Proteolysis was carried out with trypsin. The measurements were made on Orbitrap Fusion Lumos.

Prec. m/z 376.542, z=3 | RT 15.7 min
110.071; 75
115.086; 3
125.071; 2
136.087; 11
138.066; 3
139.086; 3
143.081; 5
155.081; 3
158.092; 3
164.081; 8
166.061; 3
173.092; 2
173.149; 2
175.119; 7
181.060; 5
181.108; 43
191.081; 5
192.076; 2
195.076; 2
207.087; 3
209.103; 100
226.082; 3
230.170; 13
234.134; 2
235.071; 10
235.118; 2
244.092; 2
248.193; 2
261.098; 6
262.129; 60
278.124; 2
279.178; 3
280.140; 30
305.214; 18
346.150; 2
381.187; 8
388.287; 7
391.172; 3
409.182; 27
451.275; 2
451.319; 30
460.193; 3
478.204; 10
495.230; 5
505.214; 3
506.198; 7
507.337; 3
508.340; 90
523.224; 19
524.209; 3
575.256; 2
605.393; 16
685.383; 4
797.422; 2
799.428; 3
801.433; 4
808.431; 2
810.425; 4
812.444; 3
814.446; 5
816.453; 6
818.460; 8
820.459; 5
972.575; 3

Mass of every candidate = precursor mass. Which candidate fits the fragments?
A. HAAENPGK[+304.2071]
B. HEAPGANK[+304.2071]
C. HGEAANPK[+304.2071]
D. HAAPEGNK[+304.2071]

Option A.

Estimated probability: 0.99
Fragment ions: {"209.103": "b2", "508.340": "y2", "110.071": "imm H", "262.129": "b3-18", "181.108": "a2", "280.140": "b3", "451.319": "y1", "409.182": "b4", "523.224": "b5", "305.214": "tag ion", "605.393": "y3", "381.187": "a4", "506.198": "b5-17", "495.230": "a5", "143.081": "internal AA", "391.172": "b4-18", "155.081": "internal PG", "115.086": "internal AA-28", "505.214": "b5-18", "226.082": "internal EN-18", "244.092": "internal EN"}